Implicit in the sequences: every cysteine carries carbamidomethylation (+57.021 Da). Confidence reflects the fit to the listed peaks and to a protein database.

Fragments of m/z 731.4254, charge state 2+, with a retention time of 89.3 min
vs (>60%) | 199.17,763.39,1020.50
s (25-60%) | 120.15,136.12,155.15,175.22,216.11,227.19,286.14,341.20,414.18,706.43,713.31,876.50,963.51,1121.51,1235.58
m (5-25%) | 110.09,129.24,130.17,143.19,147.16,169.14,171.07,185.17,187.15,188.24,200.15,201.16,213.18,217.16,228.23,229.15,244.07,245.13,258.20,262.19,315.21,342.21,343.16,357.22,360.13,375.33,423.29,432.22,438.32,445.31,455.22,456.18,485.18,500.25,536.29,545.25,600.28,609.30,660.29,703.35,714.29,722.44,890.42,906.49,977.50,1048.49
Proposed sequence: LLNTGSLGGLLTFR [near certain]
Molecular formula: C66H112N18O19
Theoretical neutral mass: 1460.8351 Da
Error: +0.8 ppm
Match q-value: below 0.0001
Residues whose order the peaks leave open: G9-L10, T12-F13
Peaks accounted for: Imm-F at 120.15 | y1 at 175.22 | a2 at 199.17 | b2 at 227.19 | b3 at 341.20 | y3 at 423.29 | y4 at 536.29 | y6 at 706.43 | p-H2O++ at 722.44 | y7 at 763.39 | y8 at 876.50 | y9 at 963.51 | y10 at 1020.50 | y11 at 1121.51 | y12 at 1235.58

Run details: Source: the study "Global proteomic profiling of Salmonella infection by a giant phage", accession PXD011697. Taxon: Salmonella phage SPN3US. Conditions of this sample: material: cells; medium: M9CA medium with glucose. The proteins underwent trypsin digestion. Measurements were performed with Orbitrap Fusion Lumos as the instrument. Fragment tolerance: 0.5 m/z.